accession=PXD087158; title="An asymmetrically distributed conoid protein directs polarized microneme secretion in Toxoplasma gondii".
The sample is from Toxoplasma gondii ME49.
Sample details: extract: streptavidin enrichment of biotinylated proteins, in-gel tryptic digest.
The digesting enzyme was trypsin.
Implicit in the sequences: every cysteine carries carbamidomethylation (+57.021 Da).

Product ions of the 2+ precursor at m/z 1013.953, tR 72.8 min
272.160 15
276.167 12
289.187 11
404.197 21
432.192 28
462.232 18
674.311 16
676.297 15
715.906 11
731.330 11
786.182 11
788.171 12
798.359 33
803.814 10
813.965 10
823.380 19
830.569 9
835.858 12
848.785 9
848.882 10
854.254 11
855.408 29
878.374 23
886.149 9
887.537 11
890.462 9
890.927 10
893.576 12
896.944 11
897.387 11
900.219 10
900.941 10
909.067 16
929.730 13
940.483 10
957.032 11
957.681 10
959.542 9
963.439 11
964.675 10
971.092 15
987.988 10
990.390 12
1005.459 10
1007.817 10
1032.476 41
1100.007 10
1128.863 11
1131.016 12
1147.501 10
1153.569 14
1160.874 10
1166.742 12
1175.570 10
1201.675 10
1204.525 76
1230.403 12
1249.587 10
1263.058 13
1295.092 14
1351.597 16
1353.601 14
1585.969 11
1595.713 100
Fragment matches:
276.167 → y_2 +TR
462.232 → y_4 +GE
674.311 → y_6 +PD
731.330 → y_7 +G
1032.476 → y_10 +GPF
1147.501 → y_11 +D
1204.525 → y_12 +G
1351.597 → y_13 +F
676.297 → y_13 2+
1595.713 → y_15 +PF
798.359 → y_15 2+
878.374 → y_16 2+ +C
963.439 → y_18 2+ +GL
272.160 → b_3 +TGL
432.192 → b_4 +C
823.380 → b_7 +PFF
1353.601 → b_13
404.197 → a_4
Interpretation: TGLCPFFGDGPFGPDGETR, high
Formula: C90H127N23O29S; Theoretical neutral mass: 2025.8891 Da; Share of listed intensity explained: 48%; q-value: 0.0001; Measured neutral mass: 2025.891 Da; Order not shown by the fragments: G2-L3, P5-F6, G10-F12, P14-D15, G16-E17, T18-R19